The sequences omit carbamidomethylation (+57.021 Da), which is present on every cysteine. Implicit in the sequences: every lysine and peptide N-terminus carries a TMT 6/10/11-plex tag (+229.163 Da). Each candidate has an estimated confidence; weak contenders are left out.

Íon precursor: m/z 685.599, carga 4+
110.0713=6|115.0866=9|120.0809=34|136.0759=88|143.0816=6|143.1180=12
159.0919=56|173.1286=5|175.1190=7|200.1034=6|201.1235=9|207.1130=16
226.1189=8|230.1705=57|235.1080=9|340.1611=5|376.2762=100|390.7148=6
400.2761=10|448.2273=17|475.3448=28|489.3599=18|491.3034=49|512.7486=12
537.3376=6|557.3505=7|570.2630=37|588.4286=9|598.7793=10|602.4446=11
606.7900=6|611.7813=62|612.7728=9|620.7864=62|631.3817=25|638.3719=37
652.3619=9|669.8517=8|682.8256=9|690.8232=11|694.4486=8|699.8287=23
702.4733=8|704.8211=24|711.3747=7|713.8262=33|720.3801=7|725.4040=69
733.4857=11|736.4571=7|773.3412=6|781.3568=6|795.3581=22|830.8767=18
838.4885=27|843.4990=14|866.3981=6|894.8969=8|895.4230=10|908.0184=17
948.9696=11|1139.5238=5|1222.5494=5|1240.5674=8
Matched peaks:
376.2762,y1
491.3034,y2
638.3719,y3
725.4040,y4
838.4885,y5
400.2761,b2
537.3376,b3
652.3619,b4
390.7148,b5²⁺
448.2273,b6²⁺
512.7486,b7²⁺
1139.5238,b8
570.2630,b8²⁺
1240.5674,b9
620.7864,b9²⁺
713.8262,b10²⁺
795.3581,b11²⁺
830.8767,b12²⁺
866.3981,b13²⁺
1222.5494,b9-H2O
611.7813,b9-H2O²⁺
704.8211,b10-H2O²⁺
115.0866,AA-CO internal
143.0816,AA internal
173.1286,LS-CO internal
200.1034,AAG internal
201.1235,LS internal
207.1130,YA-CO internal
235.1080,YA internal
110.0713,Imm-H
120.0809,Imm-F
136.0759,Imm-Y
159.0919,Imm-W
230.1705,intact tag
Proposed sequence: AVHDQDEDTWYAAGILSFDK, 0.99
Modified residues: only the fixed ones
Elemental formula: C118[13C]8H185N27[15N]2O39
Intensity explained: 74%
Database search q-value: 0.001
Measured neutral mass: 2738.367 Da
Cleavage: one end was not made by the enzyme
Order not shown by the fragments: A1-V2, G14-I15

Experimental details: Organism of origin: Canis lupus. Sample details: material: serum. Protein digestion was performed with trypsin. The instrument in this experiment was Q Exactive.